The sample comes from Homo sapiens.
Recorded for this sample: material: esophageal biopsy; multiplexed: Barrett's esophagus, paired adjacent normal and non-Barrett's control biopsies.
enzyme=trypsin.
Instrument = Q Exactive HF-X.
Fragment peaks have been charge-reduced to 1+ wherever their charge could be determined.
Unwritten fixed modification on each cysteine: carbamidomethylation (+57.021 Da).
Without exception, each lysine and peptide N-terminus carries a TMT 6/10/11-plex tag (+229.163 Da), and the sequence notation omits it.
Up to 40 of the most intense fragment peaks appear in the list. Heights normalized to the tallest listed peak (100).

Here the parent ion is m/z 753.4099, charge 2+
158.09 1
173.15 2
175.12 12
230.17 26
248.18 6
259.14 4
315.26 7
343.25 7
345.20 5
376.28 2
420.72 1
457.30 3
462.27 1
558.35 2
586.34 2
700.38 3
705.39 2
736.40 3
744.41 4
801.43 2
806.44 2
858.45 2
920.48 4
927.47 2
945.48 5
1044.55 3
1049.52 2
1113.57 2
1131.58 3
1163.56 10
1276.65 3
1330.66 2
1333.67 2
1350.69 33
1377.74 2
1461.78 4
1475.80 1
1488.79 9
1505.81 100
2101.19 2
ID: INENTGSVSVTR (99%)
PTMs: only the fixed ones
Calculated monoisotopic mass: 1504.8048 Da
Precursor mass error: +0.3 ppm
Share of listed intensity explained: 73%
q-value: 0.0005
From protein: Cadherin-13 (CDH13, P55290)
Location: 190-201
Organism: Homo sapiens
Observed mass: 1504.805 Da
Fragment annotation:
precursor	1505.81
cleaved tag	230.17
y1	175.12
y11	1163.56
b1	343.25
a1	315.26
b7	945.48
y9	920.48
y2-NH3	259.14
precursor-H2O++	744.41
b9	1131.58
b2	457.30
b4	700.38
b8	1044.55
b3	586.34
b7-H2O	927.47
y7	705.39
a3	558.35
y8	806.44
b5	801.43
b6	858.45
y10	1049.52
b9-H2O	1113.57
y1-NH3	158.09
y4	462.27